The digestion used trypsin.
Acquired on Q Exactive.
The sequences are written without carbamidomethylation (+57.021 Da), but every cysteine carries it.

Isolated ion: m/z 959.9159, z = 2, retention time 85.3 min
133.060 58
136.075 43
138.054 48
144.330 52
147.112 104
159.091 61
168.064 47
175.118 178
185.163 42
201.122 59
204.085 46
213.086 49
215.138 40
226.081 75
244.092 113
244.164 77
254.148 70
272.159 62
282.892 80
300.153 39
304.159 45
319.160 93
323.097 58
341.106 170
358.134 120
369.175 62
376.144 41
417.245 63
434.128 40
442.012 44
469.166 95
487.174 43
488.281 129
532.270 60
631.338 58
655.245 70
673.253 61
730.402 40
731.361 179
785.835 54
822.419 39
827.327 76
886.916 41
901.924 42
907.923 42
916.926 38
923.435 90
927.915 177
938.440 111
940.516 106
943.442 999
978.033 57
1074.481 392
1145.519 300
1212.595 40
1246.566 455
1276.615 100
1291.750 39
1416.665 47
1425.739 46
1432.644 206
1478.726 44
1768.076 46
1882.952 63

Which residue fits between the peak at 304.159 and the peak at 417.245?
Subtraction gives 113.086, which matches the residue mass of leucine or isoleucine (L/I) (113.084).

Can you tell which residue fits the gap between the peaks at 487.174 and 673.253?
A difference of 186.079 is observed; it matches tryptophan (W), residue mass 186.079.

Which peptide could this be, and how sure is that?
ENDQWTAMPDNEAIER
Confidence: 99%

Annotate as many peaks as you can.
- 175.118: y1
- 304.159: y2
- 417.245: y3
- 488.281: y4
- 731.361: y6
- 943.442: y8
- 1074.481: y9
- 1145.519: y10
- 1246.566: y11
- 1432.644: y12
- 244.092: b2
- 487.174: b4
- 673.253: b5
- 226.081: b2-18
- 341.106: b3-18
- 469.166: b4-18
- 655.245: b5-18
- 827.327: b7-18
- 213.086: int. PD
- 358.134: int. NDQ
- 159.091: immonium W